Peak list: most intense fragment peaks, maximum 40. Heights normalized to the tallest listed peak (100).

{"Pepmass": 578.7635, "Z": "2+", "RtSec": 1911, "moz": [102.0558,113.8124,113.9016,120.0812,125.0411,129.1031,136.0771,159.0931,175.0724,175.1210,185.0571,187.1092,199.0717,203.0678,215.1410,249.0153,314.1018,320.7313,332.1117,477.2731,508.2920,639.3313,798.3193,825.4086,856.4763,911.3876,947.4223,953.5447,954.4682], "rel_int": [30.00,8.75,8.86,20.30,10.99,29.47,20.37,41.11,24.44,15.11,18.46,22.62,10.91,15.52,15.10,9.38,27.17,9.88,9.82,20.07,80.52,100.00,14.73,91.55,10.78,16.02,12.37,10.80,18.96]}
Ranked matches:
1. DSEWMGRIY [firm, 99%]
Modified residues: none; Elemental formula: C51H73N13O16S; Explained intensity: 66%; Bond coverage: 4 of 8; Cleavage: one end was not made by the enzyme; Order not shown by the fragments: D1-S2, G6-Y9
Annotated peaks:
639.3313 y5
825.4086 y6
508.2920 y4
159.0931 W immonium
102.0558 E immonium
314.1018 b3-18
175.0724 a2
136.0771 Y immonium
954.4682 y7
185.0571 b2-18
203.0678 b2
332.1117 b3

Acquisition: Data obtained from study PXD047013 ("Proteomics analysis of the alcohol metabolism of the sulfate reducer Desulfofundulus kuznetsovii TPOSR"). Origin (species): Desulfofundulus sp. TPOSR. Conditions of this sample: strain: TPOSR (DSM 110707); genome: GCF_011393055.1; material: cells; time: mid-exponential phase. Proteins were subjected to digestion with trypsin. Fragmentation was carried out by HCD, with Orbitrap Exploris 480 as the instrument.